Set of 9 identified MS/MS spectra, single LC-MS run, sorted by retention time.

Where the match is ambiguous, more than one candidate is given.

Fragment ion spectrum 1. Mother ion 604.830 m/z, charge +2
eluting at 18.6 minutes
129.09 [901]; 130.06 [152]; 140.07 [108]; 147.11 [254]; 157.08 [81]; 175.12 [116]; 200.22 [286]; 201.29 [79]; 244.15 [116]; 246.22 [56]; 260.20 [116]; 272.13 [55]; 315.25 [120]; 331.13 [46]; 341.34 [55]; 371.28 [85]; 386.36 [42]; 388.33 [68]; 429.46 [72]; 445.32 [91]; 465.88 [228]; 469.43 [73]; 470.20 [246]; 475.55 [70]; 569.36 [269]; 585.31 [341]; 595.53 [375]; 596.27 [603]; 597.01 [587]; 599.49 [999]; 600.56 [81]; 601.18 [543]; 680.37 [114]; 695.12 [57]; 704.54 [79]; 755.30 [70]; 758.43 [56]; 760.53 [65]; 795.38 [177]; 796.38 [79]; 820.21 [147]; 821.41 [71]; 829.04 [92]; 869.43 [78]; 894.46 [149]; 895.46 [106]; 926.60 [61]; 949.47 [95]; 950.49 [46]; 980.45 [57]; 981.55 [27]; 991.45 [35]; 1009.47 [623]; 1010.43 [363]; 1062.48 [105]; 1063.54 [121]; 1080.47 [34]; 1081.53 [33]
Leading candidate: AKDVDEYKLK
P(correct): 99%
Source protein: PH and SEC7 domain-containing protein 3 (Psd3, Q2PFD7)
Marked peaks:
y1-H2O	129.09
y1	147.11
b2	200.22
y2	260.20
b3	315.25
y3-NH3	371.28
a4	386.36
y3	388.33
y9^2	569.36
precursor-H2O^2	596.27
y5	680.37
y6	795.38
y6 iso1	796.38
y7	894.46
y7 iso1	895.46
b8	949.47
b8 iso1	950.49
y8-H2O	991.45
y8	1009.47
y8 iso1	1010.43
b9	1062.48

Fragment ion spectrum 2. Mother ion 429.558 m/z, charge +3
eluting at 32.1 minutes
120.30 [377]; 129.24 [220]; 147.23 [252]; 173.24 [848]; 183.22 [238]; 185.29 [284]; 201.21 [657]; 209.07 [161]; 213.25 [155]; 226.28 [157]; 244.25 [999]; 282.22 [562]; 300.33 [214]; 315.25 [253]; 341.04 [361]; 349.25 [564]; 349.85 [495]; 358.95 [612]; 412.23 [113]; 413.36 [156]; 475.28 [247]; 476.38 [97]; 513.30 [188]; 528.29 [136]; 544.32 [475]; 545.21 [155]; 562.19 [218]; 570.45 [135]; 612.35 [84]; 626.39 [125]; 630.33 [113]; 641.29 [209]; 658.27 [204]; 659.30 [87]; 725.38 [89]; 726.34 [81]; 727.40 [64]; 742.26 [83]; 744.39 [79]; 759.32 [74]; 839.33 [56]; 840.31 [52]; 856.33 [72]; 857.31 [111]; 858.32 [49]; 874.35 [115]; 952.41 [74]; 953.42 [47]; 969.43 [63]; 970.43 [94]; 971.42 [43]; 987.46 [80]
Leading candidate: VTVLDTNDNAPK
P(correct): 99%
Source protein: Protocadherin 1 (Pcdh1, F7BJK1)
Marked peaks:
y1-H2O	129.24
y1	147.23
a2	173.24
b2-H2O	183.22
b2	201.21
y2-H2O	226.28
y2	244.25
b3-H2O	282.22
b3	300.33
y3	315.25
y4-NH3	412.23
b4	413.36
b10-H2O^2	513.30
b5	528.29
y5	544.32
y5 iso1	545.21
y6	658.27
y6 iso1	659.30
y7	759.32
y8	874.35
y9	987.46

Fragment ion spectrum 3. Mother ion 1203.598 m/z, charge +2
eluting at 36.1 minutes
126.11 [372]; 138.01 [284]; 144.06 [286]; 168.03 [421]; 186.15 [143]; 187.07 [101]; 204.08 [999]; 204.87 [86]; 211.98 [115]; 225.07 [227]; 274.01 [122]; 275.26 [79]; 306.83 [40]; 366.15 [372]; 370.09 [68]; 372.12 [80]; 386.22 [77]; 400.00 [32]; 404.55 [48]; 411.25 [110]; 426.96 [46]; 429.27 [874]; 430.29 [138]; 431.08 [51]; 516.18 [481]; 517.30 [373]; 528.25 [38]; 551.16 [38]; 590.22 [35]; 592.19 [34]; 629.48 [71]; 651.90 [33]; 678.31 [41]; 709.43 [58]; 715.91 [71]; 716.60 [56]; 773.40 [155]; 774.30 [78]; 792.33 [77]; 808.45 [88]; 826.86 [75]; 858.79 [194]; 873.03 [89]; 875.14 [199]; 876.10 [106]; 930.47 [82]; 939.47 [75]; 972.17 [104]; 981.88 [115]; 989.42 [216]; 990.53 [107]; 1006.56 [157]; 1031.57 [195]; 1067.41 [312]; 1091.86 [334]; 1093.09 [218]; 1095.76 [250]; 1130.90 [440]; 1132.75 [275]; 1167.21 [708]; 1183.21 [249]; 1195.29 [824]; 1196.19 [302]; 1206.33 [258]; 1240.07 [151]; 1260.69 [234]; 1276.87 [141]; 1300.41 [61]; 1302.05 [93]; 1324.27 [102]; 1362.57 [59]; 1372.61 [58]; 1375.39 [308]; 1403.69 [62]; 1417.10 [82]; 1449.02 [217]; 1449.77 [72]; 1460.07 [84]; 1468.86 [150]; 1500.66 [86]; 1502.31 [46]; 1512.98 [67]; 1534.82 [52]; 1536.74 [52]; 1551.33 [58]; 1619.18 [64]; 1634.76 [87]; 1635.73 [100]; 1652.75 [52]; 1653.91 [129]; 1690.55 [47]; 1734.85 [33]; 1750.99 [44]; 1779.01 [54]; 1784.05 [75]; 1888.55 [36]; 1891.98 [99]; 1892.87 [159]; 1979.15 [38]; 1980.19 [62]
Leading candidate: SHFESSTVRVESTSVGSISPGGAK
P(correct): 90%
Runners-up: HSFESSTVRVESTSVGSISPGGAK 10%
These differ by one swap of neighbours.
Source protein: Band 4.1-like protein 3 (Epb41l3, Q9WV92)
Marked peaks (top candidate):
b2	225.07
y3	275.26
b3	372.12
y5-H2O	411.25
y5	429.27
y5 iso1	430.29
y6	516.18
y7	629.48
y8	716.60
y9	773.40
y9 iso1	774.30
b8	875.14
b8 iso1	876.10
b19^2	989.42
b9	1031.57
y22^2	1091.86
b23^2 or b10	1130.90
y15	1375.39
b14	1534.82

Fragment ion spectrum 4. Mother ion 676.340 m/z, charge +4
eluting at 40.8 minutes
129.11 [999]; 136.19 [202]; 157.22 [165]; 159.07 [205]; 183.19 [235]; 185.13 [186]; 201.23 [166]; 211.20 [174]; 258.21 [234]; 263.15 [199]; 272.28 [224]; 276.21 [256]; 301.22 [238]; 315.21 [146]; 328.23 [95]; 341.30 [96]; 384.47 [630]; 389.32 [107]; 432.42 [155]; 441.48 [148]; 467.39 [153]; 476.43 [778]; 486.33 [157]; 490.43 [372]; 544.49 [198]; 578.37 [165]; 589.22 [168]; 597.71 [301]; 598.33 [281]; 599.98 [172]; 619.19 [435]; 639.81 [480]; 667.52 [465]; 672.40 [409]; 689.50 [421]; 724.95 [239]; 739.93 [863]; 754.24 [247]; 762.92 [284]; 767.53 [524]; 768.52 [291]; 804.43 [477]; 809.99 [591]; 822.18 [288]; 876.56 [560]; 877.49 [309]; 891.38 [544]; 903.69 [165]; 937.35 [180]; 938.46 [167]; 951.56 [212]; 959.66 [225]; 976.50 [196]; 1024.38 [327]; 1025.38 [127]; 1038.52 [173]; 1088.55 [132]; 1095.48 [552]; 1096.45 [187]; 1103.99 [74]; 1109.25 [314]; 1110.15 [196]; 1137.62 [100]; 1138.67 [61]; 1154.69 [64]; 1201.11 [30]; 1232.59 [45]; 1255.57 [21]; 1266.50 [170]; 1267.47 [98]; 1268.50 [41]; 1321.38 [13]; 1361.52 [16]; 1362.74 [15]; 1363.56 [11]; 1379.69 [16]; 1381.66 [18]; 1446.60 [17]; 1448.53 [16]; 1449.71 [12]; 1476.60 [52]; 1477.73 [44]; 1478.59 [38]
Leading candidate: KFPIPGHSGDLGDGEEDPSPIQKPGK
P(correct): 90%
Source protein: Glutamate receptor-interacting protein 1 (Grip1, Q925T6)
Marked peaks:
y1-H2O	129.11
b2-H2O	258.21
b2	276.21
y3	301.22
y7^2	384.47
b7^2	389.32
b13^3	441.48
y9^2	476.43
b4	486.33
y11^2	598.33
y22^3 or y14-H2O^2	739.93
b15^2	754.24
y7	767.53
y7 iso1	768.52
y24^3 or b16-H2O^2	809.99
b17^2	876.56
y17^2	891.38
y9	951.56
b19-H2O^2	959.66
y22^2	1109.25
b22^2	1137.62
y13	1381.66

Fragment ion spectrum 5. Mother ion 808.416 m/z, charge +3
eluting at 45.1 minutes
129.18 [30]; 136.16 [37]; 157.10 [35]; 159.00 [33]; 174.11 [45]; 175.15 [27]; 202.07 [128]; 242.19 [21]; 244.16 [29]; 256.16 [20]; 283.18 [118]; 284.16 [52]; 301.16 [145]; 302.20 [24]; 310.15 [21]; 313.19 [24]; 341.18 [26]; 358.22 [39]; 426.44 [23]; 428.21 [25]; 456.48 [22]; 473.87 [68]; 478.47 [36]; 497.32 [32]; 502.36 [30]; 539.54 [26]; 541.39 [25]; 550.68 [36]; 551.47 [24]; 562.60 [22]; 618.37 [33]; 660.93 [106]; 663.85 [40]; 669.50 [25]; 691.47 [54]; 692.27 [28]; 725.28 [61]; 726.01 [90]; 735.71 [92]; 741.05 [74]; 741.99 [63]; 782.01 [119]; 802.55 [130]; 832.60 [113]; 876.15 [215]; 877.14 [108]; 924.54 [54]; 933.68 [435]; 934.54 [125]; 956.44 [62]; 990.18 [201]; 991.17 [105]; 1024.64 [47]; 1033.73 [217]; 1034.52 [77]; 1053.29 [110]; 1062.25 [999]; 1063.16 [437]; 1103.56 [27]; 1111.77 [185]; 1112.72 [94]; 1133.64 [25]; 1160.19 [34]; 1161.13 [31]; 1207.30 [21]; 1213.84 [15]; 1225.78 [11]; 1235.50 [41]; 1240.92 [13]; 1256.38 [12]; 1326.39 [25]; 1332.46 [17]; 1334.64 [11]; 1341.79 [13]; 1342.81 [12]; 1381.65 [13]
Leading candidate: NSVGSLDSTIEGSVISSPRPHQR
P(correct): 99%
Source protein: IQ motif and SEC7 domain-containing protein 2 (Iqsec2, Q5DU25)
Marked peaks:
y1-H2O	157.10
a2	174.11
b2	202.07
b3-H2O	283.18
b3	301.16
b4-NH3	341.18
b4	358.22
b5-NH3	428.21
y12^2	660.93
y13^2	725.28
y21-H2O^3 or y21-NH3^3	735.71
y14^2	782.01
precursor-H2O^3	802.55
y15^2	832.60
y16^2	876.15
y17^2	933.68
b10-H2O	956.44
y18^2	990.18
y19^2	1033.73
y20-H2O^2	1053.29
y20^2	1062.25
b11	1103.56
y21^2	1111.77

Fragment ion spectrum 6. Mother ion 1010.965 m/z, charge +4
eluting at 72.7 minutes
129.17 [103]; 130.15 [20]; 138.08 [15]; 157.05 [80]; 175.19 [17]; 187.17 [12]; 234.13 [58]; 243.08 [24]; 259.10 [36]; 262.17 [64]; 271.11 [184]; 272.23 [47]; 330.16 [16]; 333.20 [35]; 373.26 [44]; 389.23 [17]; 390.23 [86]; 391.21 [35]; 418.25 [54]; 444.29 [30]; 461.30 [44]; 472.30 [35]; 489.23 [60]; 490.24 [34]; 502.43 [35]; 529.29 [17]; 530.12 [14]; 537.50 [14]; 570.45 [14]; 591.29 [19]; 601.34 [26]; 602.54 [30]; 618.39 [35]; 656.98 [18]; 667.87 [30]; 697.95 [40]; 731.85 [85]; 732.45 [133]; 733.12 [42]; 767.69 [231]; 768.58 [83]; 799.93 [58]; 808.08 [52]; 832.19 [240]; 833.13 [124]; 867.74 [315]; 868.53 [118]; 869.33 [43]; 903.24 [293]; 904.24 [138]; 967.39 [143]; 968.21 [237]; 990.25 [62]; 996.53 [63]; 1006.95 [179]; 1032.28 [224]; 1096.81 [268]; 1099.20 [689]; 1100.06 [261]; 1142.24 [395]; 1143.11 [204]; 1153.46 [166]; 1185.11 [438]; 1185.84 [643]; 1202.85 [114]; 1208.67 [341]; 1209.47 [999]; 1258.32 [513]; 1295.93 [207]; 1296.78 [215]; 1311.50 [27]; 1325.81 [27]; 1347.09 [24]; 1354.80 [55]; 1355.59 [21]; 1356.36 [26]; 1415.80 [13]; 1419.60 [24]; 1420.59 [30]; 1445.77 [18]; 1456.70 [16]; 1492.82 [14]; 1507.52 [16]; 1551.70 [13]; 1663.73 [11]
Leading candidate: GVNFAEEPMRSDSENGEEEEAAEAGAFNAPVINRFTR
P(correct): 99%
Source protein: cAMP-dependent protein kinase type II-beta regulatory subunit (Prkar2b, P31324)
Marked peaks:
a2	129.17
b2	157.05
a3	243.08
y2-NH3	259.10
b3	271.11
a4	390.23
b4	418.25
a5	461.30
b5-NH3	472.30
b5	489.23
b6-NH3	601.34
b6	618.39
y13^2 or y20^3	731.85
y14^2	767.69
y15^2 or b15^2	832.19
y16^2	867.74
y17^2	903.24
y18^2	967.39
b18^2	990.25
y19^2	1032.28
y20^2	1096.81
y30^3	1099.20
y31^3	1142.24
y32^3	1185.11
y33^3	1208.67
y35^3	1295.93
y24^2	1311.50
y25^2	1354.80
b13	1420.59
b15	1663.73

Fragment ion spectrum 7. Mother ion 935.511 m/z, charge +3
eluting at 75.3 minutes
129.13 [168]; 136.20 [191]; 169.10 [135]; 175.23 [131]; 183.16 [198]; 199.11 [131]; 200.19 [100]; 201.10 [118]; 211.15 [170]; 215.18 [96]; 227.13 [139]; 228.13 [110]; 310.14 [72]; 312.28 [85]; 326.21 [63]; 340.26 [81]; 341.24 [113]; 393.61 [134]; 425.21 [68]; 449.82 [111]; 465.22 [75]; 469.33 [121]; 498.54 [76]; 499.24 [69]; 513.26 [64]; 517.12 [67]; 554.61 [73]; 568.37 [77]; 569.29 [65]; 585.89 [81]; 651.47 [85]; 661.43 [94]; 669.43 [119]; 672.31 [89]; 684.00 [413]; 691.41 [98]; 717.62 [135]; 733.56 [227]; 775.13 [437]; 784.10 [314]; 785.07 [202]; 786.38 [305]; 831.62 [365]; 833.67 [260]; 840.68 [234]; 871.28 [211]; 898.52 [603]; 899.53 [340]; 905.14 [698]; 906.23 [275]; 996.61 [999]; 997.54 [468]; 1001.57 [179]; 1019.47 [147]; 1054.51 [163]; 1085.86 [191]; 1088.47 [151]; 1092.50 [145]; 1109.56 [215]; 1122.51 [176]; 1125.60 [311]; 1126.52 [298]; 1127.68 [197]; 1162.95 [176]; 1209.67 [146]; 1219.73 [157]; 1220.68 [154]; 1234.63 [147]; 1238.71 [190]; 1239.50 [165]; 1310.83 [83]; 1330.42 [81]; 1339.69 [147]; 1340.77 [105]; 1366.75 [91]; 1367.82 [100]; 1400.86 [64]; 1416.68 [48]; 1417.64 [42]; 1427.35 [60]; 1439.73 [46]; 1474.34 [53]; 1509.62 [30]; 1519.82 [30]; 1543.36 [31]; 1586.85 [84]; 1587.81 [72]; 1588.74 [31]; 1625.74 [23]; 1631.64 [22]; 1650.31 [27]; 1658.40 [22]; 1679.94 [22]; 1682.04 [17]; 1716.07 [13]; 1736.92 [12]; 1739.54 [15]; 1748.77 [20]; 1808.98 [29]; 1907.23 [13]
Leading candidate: YRSQHIIPLEEVTLEPLPETLQAK
P(correct): 99%
Source protein: Pleckstrin homology domain-containing family F member 1 (Plekhf1, Q3TB82)
Marked peaks:
y1-H2O	129.13
y2-NH3	201.10
b6^2 or y7^2	393.61
b7^2	449.82
y12-H2O^2	661.43
b5	672.31
b11^2	684.00
b12^2	733.56
b13-H2O^2	775.13
b13^2	784.10
y7	786.38
b14-H2O^2	831.62
b14^2	840.68
b7	898.52
y8	899.53
b15^2	905.14
y9	996.61
y9 iso1	997.54
y10	1125.60
a10	1209.67
b10-H2O	1219.73
y11	1238.71
y12	1339.69
y12 iso1	1340.77
b11	1366.75
b14	1679.94
b15	1808.98

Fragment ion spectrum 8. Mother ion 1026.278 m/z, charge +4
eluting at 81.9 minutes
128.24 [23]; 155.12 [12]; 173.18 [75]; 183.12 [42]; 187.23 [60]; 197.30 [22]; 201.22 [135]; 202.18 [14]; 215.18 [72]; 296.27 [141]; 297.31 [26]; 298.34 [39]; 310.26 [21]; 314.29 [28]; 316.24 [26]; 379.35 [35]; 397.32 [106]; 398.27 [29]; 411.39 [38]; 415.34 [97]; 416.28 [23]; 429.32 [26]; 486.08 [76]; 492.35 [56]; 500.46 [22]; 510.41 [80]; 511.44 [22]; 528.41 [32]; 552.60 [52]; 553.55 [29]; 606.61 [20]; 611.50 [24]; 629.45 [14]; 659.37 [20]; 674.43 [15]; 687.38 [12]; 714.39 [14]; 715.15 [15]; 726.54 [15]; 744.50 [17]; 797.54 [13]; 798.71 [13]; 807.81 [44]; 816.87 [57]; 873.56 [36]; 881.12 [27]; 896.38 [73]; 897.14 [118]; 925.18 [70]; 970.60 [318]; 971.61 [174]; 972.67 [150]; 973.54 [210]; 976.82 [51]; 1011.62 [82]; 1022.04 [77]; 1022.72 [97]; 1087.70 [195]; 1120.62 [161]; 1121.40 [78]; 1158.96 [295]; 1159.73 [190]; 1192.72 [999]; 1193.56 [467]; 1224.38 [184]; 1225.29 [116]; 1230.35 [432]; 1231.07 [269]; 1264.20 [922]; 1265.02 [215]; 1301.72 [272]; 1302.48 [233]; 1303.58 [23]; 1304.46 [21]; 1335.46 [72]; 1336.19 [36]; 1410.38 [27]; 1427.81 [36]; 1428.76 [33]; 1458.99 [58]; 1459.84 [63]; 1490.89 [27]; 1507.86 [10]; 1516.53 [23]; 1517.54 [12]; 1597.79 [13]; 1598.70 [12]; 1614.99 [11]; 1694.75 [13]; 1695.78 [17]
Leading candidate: VTITLTDVNDNPPKFPQSVYQMSVSEAAVPGEEVGRVK
P(correct): 99%
Source protein: Cadherin-11 (Cdh11, P55288)
Marked peaks:
a2	173.18
b2-H2O	183.12
b2	201.22
b3-H2O	296.27
b3	314.29
b4-H2O	397.32
b4-H2O iso1	398.27
b4	415.34
b4 iso1	416.28
y9^2	486.08
a5	500.46
b5-H2O	510.41
b5-H2O iso1	511.44
b5	528.41
b6-H2O	611.50
b6	629.45
b7	744.50
y8	873.56
y9	970.60
y9 iso1	971.61
precursor-H2O^4	1022.04
y30^3	1087.70
y31^3	1120.62
y32^3	1158.96
y33^3	1192.72
y23^2	1224.38
y34^3	1230.35
y36^3	1301.72
y26^2	1410.38
y14	1427.81
y14 iso1	1428.76
y27^2	1458.99
b14-H2O	1490.89

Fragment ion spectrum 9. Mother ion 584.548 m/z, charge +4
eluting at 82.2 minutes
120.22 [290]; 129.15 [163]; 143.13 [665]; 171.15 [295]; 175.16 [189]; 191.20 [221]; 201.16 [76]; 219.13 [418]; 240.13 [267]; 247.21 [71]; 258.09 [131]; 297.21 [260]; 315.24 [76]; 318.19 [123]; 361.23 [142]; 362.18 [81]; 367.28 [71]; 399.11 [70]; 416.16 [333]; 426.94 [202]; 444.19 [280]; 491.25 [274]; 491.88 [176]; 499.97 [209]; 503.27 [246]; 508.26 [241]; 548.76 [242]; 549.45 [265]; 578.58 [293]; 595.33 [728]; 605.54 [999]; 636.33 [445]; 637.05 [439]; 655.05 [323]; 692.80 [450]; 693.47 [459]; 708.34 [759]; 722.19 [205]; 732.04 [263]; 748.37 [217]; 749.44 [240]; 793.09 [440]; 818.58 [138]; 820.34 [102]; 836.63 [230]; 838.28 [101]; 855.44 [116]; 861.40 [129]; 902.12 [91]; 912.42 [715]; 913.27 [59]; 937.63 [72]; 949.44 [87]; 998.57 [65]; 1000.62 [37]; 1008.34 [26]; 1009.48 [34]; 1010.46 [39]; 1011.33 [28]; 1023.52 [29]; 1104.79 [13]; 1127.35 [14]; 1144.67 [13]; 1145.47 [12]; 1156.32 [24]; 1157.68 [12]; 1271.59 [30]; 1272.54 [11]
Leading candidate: FAVSQMSSLLDSAHLVASSTQR
P(correct): 99%
Source protein: AP-3 complex subunit delta-1 (Ap3d1, O54774)
Marked peaks:
immonium F	120.22
y1	175.16
a2	191.20
b2-H2O	201.16
b2	219.13
b3	318.19
y4	491.25
y9^2 or y14^3	499.97
y11^2 or y5	578.58
y12^2	636.33
y13^2	692.80
y7	748.37
y14^2	749.44
y15^2	793.09
b8-H2O	820.34
y16^2	836.63
b8	838.28
y8	861.40
y17^2	902.12
y9	998.57
y19-H2O^2	1000.62
y19^2	1009.48
y12	1271.59
y12 iso1	1272.54

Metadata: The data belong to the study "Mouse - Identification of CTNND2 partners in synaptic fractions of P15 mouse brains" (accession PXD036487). Material from Mus musculus was analysed. Brain subcellular fractionation gave CHAPS-solubilised synaptic membranes; co-IP used anti-CTNND2 or IgG cross-linked to protein G magnetic beads; on-bead trypsin/LysC digestion; C18 StageTip desalting; LC-MS/MS on an Orbitrap Fusion. Sample details: strain: Swiss; material: brain synaptic membrane fraction; time: postnatal day 15. Protein cleavage by trypsin. These are HCD spectra acquired on Orbitrap Fusion. Fragments were measured at unit resolution, so match them within 0.5 m/z.